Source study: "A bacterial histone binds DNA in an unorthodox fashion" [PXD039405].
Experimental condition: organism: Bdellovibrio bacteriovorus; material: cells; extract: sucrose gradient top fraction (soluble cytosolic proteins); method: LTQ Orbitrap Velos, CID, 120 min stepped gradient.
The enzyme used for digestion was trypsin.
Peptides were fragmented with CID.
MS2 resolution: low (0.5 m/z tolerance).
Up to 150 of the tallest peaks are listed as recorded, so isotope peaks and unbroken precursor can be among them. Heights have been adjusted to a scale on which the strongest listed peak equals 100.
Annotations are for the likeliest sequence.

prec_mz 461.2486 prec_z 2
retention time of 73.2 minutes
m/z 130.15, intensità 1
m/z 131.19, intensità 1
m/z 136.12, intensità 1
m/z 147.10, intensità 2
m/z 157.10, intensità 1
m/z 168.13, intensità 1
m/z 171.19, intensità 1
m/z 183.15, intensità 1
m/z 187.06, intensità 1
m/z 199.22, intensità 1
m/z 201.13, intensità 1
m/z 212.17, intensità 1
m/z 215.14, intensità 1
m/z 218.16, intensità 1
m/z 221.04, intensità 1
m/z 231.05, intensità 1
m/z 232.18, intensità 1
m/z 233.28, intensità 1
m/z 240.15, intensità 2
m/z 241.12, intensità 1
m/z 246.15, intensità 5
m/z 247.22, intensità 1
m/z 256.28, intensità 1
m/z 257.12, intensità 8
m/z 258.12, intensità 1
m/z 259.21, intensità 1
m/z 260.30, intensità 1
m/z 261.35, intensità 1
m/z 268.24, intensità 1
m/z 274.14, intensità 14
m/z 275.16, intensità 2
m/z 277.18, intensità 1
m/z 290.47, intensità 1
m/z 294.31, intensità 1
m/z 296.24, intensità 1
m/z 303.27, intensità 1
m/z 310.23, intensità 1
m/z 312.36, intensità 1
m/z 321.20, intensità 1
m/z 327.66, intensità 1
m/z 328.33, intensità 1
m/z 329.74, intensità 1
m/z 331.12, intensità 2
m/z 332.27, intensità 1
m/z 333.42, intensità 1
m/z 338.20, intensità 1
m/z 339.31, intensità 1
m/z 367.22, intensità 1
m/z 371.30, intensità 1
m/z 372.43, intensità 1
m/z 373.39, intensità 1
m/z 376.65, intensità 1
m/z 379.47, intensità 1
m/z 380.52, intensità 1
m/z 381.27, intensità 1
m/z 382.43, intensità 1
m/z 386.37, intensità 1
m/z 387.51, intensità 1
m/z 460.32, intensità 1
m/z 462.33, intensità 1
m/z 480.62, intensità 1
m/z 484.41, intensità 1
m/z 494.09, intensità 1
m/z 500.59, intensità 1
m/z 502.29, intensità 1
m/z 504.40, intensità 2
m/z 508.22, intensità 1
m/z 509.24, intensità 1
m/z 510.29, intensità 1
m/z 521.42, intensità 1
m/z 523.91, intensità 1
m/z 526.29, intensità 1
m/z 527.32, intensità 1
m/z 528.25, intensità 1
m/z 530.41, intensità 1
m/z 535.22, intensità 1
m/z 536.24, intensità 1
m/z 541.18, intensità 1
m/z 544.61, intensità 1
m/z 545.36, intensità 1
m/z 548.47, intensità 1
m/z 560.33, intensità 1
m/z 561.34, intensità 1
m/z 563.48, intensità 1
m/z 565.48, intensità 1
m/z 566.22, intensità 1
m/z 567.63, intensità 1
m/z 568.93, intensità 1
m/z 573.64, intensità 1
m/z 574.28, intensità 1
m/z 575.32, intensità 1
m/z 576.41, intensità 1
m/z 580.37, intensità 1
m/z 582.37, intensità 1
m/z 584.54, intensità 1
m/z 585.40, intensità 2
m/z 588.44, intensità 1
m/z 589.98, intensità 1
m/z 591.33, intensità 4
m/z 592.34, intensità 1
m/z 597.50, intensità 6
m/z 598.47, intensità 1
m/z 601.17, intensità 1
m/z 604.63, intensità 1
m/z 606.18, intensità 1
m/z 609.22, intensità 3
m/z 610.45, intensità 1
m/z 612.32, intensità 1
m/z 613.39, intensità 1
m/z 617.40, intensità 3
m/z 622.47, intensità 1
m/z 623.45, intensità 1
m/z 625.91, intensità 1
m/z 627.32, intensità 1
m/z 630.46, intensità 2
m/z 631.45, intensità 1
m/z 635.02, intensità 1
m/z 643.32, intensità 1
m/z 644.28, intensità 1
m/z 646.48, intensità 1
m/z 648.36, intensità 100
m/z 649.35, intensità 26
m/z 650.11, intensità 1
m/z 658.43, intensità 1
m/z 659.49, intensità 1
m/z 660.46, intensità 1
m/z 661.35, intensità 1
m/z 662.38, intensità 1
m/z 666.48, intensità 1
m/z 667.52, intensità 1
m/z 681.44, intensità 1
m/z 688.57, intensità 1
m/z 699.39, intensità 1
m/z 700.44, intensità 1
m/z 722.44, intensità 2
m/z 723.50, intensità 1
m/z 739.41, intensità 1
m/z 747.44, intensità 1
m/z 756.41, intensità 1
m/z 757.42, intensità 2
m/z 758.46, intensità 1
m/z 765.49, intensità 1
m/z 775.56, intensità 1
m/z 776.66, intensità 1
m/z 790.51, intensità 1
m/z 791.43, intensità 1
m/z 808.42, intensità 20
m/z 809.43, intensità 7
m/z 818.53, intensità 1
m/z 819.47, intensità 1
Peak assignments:
ion	m/z
y1+ +K	147.10
y5+	591.33
y6+ +G	648.36
y7+ +C(cam)	808.42
b2+ +LC(cam)	274.14
b3+ +G	331.12
b2-NH3+	257.12
y5+ isotope	592.34
y6+ isotope	649.35
y7+ isotope	809.43
Best match: LC(cam)GMLTVK
Estimated confidence: almost certain
Modified residues: carbamidomethylation on C2; Formula: C39H72N10O11S2; Calculated mass: 920.4823 Da; Precursor mass error: +0.3 ppm; Bonds covered: 4 of 7